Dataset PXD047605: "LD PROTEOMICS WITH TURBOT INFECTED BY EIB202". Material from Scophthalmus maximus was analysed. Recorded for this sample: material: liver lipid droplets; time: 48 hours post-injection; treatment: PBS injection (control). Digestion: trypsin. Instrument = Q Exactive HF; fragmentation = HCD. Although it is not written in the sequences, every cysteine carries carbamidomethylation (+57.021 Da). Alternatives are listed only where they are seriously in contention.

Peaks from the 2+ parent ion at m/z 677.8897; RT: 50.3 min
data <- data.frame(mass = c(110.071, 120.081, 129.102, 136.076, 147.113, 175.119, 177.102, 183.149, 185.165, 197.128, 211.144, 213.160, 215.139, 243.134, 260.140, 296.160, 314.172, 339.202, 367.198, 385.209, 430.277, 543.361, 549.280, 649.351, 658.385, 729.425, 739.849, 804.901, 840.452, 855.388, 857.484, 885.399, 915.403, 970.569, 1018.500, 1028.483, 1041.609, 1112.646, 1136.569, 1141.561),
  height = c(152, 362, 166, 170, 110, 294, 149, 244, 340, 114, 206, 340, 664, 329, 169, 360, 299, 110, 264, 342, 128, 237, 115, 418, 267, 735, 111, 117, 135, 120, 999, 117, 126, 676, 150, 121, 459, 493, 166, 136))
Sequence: EIAALQADLGVVR
Confidence in the match: high
Could also be: none found
Modified residues: none
Explained intensity: 61%
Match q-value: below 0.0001
Neutral mass: 1353.765 Da
Stretches of unproven order: E1-I2, G10-V12
Peak labels:
- y8, 857.484
- y7, 729.425
- y9, 970.569
- a2, 215.139
- y11, 1112.646
- y10, 1041.609
- b3-H2O, 296.160
- b4, 385.209
- b2, 243.134
- b3, 314.172
- y1, 175.119
- y6, 658.385
- b4-H2O, 367.198
- y5, 543.361
- y8-NH3, 840.452
- y4, 430.277